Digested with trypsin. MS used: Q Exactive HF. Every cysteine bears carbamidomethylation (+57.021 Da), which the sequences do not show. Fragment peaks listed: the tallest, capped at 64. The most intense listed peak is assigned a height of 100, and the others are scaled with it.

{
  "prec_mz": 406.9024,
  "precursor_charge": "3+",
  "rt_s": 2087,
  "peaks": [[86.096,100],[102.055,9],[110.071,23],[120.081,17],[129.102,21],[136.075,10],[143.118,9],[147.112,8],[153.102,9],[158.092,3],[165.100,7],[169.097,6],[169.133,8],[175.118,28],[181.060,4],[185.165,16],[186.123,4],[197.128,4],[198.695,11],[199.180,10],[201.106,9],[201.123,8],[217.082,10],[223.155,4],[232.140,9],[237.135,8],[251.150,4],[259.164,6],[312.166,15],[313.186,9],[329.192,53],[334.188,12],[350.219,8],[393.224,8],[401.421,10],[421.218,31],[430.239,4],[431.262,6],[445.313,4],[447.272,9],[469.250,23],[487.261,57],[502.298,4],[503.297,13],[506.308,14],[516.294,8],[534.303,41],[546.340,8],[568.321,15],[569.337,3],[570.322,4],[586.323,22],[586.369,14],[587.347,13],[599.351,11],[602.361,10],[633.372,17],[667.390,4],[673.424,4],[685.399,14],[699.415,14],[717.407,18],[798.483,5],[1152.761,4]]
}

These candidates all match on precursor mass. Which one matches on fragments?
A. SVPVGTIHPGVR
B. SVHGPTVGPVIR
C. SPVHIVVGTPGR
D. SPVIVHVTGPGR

The answer is SPVHIVVGTPGR, option C. Matched fragment ions of the b and y series: 1 for A, 1 for B, 12 for C and 7 for D.

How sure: 99%
Ion assignments: 175.118 y1, 232.140 y2, 329.192 y3, 165.100 y3^2, 430.239 y4, 487.261 y5, 586.323 y6, 685.399 y7, 798.483 y8, 421.218 b4, 534.303 b5, 633.372 b6, 158.092 y1-NH3, 312.166 y3-NH3, 469.250 y5-H2O, 568.321 y6-H2O, 667.390 y7-H2O, 516.294 b5-H2O, 393.224 a4, 506.308 a5, 169.133 internal PV-CO, 197.128 internal PV, 223.155 internal HI-CO, 237.135 internal VH, 251.150 internal HI, 334.188 internal PVH, 350.219 internal VHI, 447.272 internal PVHI, 546.340 internal PVHIV, 86.096 Imm-L/I, 110.071 Imm-H